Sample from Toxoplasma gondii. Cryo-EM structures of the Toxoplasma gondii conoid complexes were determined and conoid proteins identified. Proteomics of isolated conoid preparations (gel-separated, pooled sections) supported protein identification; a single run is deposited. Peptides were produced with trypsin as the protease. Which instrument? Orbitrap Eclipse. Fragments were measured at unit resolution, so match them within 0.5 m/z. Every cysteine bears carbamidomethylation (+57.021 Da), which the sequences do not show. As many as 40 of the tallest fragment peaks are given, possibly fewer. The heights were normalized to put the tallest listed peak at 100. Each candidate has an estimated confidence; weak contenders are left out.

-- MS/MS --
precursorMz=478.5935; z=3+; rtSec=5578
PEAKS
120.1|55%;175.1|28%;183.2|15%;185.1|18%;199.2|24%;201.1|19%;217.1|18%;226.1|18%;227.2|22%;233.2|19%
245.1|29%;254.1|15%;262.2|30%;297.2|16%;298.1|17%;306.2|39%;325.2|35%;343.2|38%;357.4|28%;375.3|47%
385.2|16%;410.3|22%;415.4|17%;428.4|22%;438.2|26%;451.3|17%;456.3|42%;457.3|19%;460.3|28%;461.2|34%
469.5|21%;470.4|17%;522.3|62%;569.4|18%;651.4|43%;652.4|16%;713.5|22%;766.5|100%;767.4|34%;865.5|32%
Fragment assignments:
mz,ion
120.1,imm F
175.1,y1
183.2,b2-H2O
201.1,b2
254.1,b3-H2O
262.2,y2
325.2,b4-H2O
343.2,b4
357.4,y3-H2O
375.3,y3
438.2,b5-H2O
456.3,b5
522.3,y4
569.4,b6
651.4,y5
652.4,y5 isotope
766.5,y6
767.4,y6 isotope
865.5,y7
Candidates:
- EAAAILVDEFLSR: 0.99
Modified residues: none; Molecular formula: C64H104N16O21; Precursor mass error: +1.7 ppm; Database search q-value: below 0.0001; Source protein: RNA pseudouridine synthase superfamily protein (TGME49_306660, S8EVM2); Location: 4039-4051; Precursor neutral mass: 1432.759 Da; Order taken from the database: E1-A2